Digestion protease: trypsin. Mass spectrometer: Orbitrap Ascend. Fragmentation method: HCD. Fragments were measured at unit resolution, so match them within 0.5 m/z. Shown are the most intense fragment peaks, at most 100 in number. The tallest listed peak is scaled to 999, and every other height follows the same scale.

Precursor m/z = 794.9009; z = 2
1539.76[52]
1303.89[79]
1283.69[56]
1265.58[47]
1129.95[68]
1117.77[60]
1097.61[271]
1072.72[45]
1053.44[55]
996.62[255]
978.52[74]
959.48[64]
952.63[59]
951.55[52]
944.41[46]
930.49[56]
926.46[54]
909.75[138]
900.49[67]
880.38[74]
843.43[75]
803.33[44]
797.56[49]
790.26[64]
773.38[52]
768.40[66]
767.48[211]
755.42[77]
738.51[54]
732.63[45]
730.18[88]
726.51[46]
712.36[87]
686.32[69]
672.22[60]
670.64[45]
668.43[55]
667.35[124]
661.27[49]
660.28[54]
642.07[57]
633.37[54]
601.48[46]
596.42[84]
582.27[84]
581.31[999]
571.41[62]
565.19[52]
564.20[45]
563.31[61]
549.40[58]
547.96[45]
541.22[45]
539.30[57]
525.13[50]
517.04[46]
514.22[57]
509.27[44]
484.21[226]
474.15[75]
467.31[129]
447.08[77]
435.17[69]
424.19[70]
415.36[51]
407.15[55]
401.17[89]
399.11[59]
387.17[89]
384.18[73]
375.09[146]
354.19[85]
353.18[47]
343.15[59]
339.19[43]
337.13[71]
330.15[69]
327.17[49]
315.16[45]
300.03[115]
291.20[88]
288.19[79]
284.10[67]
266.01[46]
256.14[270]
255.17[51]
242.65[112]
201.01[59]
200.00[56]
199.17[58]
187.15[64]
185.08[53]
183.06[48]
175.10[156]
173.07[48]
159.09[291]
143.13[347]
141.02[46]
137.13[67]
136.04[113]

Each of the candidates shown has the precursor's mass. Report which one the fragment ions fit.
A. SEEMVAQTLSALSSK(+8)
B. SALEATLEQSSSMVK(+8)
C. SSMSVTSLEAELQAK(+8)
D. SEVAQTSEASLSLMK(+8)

Answer C: SSMSVTSLEAELQAK(+8).

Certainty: 99%
Fragment annotation: 354.19 y3; 467.31 y4; 596.42 y5; 667.35 y6; 996.62 y9; 1097.61 y10; 549.40 y10(2+); 1283.69 y12; 175.10 b2; 978.52 y9-18; 288.19 b3-18; 375.09 b4-18; 474.15 b5-18; 668.43 y6+i